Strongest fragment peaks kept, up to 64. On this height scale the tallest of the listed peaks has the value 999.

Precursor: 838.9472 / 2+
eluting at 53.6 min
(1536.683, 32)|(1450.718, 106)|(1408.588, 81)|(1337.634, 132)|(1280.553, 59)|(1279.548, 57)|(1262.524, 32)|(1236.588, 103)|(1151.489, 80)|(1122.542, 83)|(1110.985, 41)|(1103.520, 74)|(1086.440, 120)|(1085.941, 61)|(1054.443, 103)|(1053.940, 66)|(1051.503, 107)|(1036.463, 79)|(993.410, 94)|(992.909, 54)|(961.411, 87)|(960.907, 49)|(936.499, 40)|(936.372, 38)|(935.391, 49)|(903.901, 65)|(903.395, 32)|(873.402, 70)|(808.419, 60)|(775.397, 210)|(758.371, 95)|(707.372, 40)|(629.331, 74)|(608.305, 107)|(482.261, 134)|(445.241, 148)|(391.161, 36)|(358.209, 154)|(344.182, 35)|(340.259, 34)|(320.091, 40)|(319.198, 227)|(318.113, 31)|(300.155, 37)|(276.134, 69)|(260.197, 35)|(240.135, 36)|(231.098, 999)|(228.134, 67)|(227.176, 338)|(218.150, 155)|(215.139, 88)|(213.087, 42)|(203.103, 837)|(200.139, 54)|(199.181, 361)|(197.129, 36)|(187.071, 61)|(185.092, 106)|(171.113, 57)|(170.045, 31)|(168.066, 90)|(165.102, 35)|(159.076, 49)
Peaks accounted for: 358.21 y3 | 445.24 y4 | 608.31 y5 | 707.37 y6 | 808.42 y7 | 1051.50 y9 | 1122.54 y10 | 1236.59 y11 | 1337.63 y12 | 1450.72 y13 | 227.18 b2 | 340.26 b3 | 199.18 a2
Call: IILTNADQTVYSPNK
Estimated probability: 99%
Chemical formula: C74H121N19O25; Calculated mass: 1675.8781 Da; Backbone bonds with an ion: 10 of 14; From protein: Filopodin, putative (EHI_080740, C4M9P2); Protein positions: 765-779; Organism: Entamoeba histolytica; Neutral mass: 1675.880 Da

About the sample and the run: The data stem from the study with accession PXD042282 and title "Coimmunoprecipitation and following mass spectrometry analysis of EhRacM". Origin (species): Entamoeba histolytica HM-1:IMSS. The sample: strain: HM-1:IMSS; material: trophozoites; genotype: HA-EhRacM overexpression; treatment: DSP crosslinking; medium: BIS medium; extract: anti-HA co-immunoprecipitation eluate. Proteins were subjected to digestion with trypsin. For these measurements the instrument was Orbitrap Fusion Lumos.